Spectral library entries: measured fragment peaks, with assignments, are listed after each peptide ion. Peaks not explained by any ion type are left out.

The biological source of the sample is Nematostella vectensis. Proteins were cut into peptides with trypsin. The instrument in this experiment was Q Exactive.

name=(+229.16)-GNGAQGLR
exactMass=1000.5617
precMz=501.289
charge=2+
101.07=15 (immonium Q)
112.09=14 (immonium R-NH3)
143.12=12 (int. GL-CO)
158.09=39 (y1-NH3)
171.11=7 (int. GL)
175.12=100 (y1)
230.17=36 (tag ion)
259.20=4 (a1)
271.18=11 (y2-NH3)
287.19=10 (b1)
299.17=2 (int. QGL)
328.20=12 (y3-NH3)
345.22=8 (y3)
373.24=4 (a2)
401.23=9 (b2)
456.26=4 (y4-NH3)
458.25=24 (b3)
473.28=4 (y4)
512.27=4 (b4-NH3)
529.29=47 (b4)
601.34=10 (y6)
657.35=29 (b5)
686.38=4 (a6)
696.36=5 (b6-H2O)
697.34=11 (b6-NH3)
714.37=67 (b6)
799.46=16 (a7)
827.46=7 (b7)
ID confidence: very strong, 99%

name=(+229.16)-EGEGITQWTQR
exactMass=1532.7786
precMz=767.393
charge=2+
101.07=13 (immonium Q)
112.09=10 (immonium R-NH3)
158.09=10 (y1-NH3)
159.09=37 (immonium W)
175.12=61 (y1)
230.17=100 (tag ion)
286.15=17 (y2-NH3)
303.18=9 (y2)
331.22=25 (a1)
359.21=38 (b1)
387.20=11 (y3-NH3)
404.22=6 (y3)
416.23=8 (b2)
517.28=11 (a3)
545.27=26 (b3)
573.27=7 (y4-NH3)
590.30=8 (y4)
602.29=22 (b4)
687.38=15 (a5)
715.38=33 (b5)
718.36=6 (y5)
798.41=7 (b6-H2O)
816.43=20 (b6)
819.41=16 (y6)
916.49=8 (a7)
926.47=9 (b7-H2O)
944.48=42 (b7)
989.51=30 (y8)
1102.56=11 (a8)
1130.56=13 (b8)
1175.57=45 (y10)
ID confidence: very strong, 99%

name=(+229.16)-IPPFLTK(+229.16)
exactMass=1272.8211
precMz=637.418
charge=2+
120.08=5 (immonium F)
167.12=1 (int. PP-CO)
195.11=3 (int. PP)
217.13=4 (int. PF-CO)
230.17=71 (tag ion)
245.13=7 (int. PF)
315.26=38 (a1)
342.18=4 (int. PPF)
343.25=42 (b1)
358.21=2 (int. PFL)
376.27=10 (y1)
408.76=2 (y5-H2O++)
440.31=1 (b2)
455.26=4 (int. PPFL)
477.32=15 (y2)
556.31=2 (int. PPFLT)
590.40=12 (y3)
737.47=10 (y4)
834.52=29 (y5)
913.57=2 (y6-H2O)
931.58=100 (y6)
ID confidence: very strong, 99%

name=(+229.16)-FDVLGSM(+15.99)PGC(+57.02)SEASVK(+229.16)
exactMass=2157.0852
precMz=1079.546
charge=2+
230.17=100 (tag ion)
349.24=10 (a1)
376.27=47 (y1)
377.24=13 (b1)
475.34=11 (y2)
492.26=71 (b2)
562.37=19 (y3)
563.34=14 (a3)
582.30=5 (y9++)
591.33=34 (b3)
633.41=21 (y4)
761.44=21 (b5)
820.47=11 (a6)
830.46=6 (b6-H2O)
848.47=28 (b6)
931.50=18 (b7-CH4SO)
977.49=4 (b7-H2O)
995.50=9 (b7)
1009.52=4 (y7)
1066.54=5 (y8)
1163.59=57 (y9)
1246.62=11 (y10-CH4SO)
1333.66=8 (y11-CH4SO)
1390.68=21 (y12-CH4SO)
1454.67=5 (y12)
1461.69=5 (b12-CH4SO)
1503.76=12 (y13-CH4SO)
1532.71=4 (b13-CH4SO)
1602.83=8 (y14-CH4SO)
1619.76=5 (b14-CH4SO)
1718.82=5 (b15-CH4SO)
ID confidence: very strong, 99%

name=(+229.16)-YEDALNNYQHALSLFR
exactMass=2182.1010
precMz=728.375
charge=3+
101.07=15 (immonium Q)
110.07=100 (immonium H)
112.09=5 (immonium R-NH3)
120.08=20 (immonium F)
136.08=86 (immonium Y)
158.09=10 (y1-NH3)
175.12=43 (y1)
181.11=6 (int. HA-CO)
209.10=16 (int. HA)
228.13=7 (int. LN)
229.09=11 (int. NN)
230.17=35 (tag ion)
292.13=4 (int. YQ)
304.18=4 (y2-H2O)
305.16=12 (y2-NH3)
322.19=13 (y2)
393.23=9 (b1)
435.27=6 (y3)
522.27=5 (b2)
522.31=24 (y4)
635.39=42 (y5)
637.30=65 (b3)
706.42=70 (y6)
793.43=8 (a5)
821.42=56 (b5)
826.46=5 (y7-NH3)
843.48=99 (y7)
907.47=4 (a6)
935.46=38 (b6)
953.53=10 (y8-H2O)
954.51=12 (y8-NH3)
971.54=36 (y8)
1021.52=6 (a7)
1032.48=15 (b7-NH3)
1049.51=46 (b7)
1134.60=10 (y9)
1184.58=5 (a8)
1212.57=20 (b8)
1248.64=5 (y10)
1323.60=7 (b9-NH3)
1340.63=13 (b9)
1362.69=5 (y11)
1460.66=5 (b10-NH3)
1477.69=7 (b10)
1548.72=4 (b11)
1730.82=4 (b13-H2O)
ID confidence: very strong, 99%